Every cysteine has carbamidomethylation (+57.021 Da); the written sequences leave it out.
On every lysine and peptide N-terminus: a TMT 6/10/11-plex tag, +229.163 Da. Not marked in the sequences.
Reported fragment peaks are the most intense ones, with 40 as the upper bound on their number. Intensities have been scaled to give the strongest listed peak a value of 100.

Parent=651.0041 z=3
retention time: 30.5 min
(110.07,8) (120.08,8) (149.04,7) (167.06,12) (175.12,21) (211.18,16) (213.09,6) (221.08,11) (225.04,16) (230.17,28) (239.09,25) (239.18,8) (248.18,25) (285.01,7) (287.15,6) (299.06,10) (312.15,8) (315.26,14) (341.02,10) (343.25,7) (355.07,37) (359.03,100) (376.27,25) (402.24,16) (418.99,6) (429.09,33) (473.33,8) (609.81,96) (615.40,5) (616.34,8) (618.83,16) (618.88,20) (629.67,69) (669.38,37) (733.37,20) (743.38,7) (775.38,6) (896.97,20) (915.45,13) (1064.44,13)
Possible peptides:
1) IM[+15.9949]AGDFRPSDVDQVR - 0.90
Formula: C80[13C]4H136N23[15N]O27S
Calculated mass: 1949.9832 Da
Matched intensity: 43%
Stretches of unproven order: M2-D5, F6-R7, P8-D10, V11-D12, Q13-V14
Fragment matches: imm F (120.08), y1 (175.12), intact tag (230.17), a1 (315.26), b1 (343.25), y3 (402.24), y10^2 (609.81), y5 (616.34), parent-64^3 (629.67), b5-64 (669.38), b5 (733.37), b12^2 (775.38), y8 (915.45)

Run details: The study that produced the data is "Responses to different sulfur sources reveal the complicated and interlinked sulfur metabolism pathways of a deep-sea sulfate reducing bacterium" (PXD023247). This one is from Oceanidesulfovibrio marinus. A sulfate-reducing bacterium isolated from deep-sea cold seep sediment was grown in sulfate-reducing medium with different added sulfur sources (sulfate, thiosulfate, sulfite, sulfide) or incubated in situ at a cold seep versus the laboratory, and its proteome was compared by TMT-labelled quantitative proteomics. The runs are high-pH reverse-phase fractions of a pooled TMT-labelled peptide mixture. Protein digestion was performed with trypsin. Fragmentation was carried out by HCD, with Q Exactive Plus as the instrument.